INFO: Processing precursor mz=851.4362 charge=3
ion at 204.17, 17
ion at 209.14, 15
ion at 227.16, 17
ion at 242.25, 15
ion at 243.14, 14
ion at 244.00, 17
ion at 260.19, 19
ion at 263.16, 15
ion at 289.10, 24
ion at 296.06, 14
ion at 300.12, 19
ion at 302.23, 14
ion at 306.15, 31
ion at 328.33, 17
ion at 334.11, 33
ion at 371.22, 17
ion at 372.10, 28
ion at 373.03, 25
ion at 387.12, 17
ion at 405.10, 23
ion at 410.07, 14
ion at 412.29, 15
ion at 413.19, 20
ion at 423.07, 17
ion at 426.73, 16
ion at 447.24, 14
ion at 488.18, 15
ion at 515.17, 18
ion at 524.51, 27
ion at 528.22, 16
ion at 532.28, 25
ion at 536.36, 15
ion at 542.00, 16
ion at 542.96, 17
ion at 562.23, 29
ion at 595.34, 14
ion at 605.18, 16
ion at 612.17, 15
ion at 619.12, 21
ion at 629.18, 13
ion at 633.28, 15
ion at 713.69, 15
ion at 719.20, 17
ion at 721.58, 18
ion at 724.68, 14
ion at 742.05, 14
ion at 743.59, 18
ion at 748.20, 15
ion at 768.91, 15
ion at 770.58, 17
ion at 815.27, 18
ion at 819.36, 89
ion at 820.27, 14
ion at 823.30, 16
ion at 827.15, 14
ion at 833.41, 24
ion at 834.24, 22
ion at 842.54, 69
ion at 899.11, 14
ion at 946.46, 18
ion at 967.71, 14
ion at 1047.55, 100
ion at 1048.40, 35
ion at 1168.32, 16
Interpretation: SAIDM[Oxidation]ADLITESEIPVTAYVNKR
Estimated confidence: high
Also possible: none
Formula: C110H182N28O39S; Backbone bonds with an ion: 4 of 22; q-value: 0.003; Taxon: Bacillus subtilis; Stretches of unproven order: S1-D4, M5-A6, D7-L8, T10-R23
Identified fragments:
ion at 204.17, 17 [?]
ion at 209.14, 15 [?]
ion at 227.16, 17 [?]
ion at 242.25, 15 [?]
ion at 243.14, 14 [?]
ion at 244.00, 17 [?]
ion at 260.19, 19 [?]
ion at 263.16, 15 [?]
ion at 289.10, 24 [?]
ion at 296.06, 14 [?]
ion at 300.12, 19 [?]
ion at 302.23, 14 [?]
ion at 306.15, 31 [?]
ion at 328.33, 17 [?]
ion at 334.11, 33 [?]
ion at 371.22, 17 [?]
ion at 372.10, 28 [?]
ion at 373.03, 25 [?]
ion at 387.12, 17 [b4]
ion at 405.10, 23 [?]
ion at 410.07, 14 [?]
ion at 412.29, 15 [?]
ion at 413.19, 20 [?]
ion at 423.07, 17 [?]
ion at 426.73, 16 [?]
ion at 447.24, 14 [?]
ion at 488.18, 15 [?]
ion at 515.17, 18 [?]
ion at 524.51, 27 [y9²⁺ or b10²⁺]
ion at 528.22, 16 [?]
ion at 532.28, 25 [?]
ion at 536.36, 15 [?]
ion at 542.00, 16 [?]
ion at 542.96, 17 [?]
ion at 562.23, 29 [?]
ion at 595.34, 14 [?]
ion at 605.18, 16 [b6]
ion at 612.17, 15 [?]
ion at 619.12, 21 [?]
ion at 629.18, 13 [?]
ion at 633.28, 15 [?]
ion at 713.69, 15 [?]
ion at 719.20, 17 [?]
ion at 721.58, 18 [?]
ion at 724.68, 14 [?]
ion at 742.05, 14 [?]
ion at 743.59, 18 [?]
ion at 748.20, 15 [?]
ion at 768.91, 15 [?]
ion at 770.58, 17 [?]
ion at 815.27, 18 [?]
ion at 819.36, 89 [?]
ion at 820.27, 14 [?]
ion at 823.30, 16 [?]
ion at 827.15, 14 [?]
ion at 833.41, 24 [b8]
ion at 834.24, 22 [?]
ion at 842.54, 69 [b16-H2O²⁺]
ion at 899.11, 14 [?]
ion at 946.46, 18 [b9]
ion at 967.71, 14 [?]
ion at 1047.55, 100 [y9 or b10]
ion at 1048.40, 35 [?]
ion at 1168.32, 16 [?]

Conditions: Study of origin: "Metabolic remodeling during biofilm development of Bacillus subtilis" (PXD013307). This one is from Bacillus subtilis subsp. subtilis NCIB 3610 = ATCC 6051 = DSM 10. Conditions of this sample: strain: NCIB 3610; material: pellicle biofilm cells; time: 32 h. Peptides were produced with trypsin as the protease. Fragment ions were generated by HCD. Expect fragment mass errors of up to 0.5 m/z.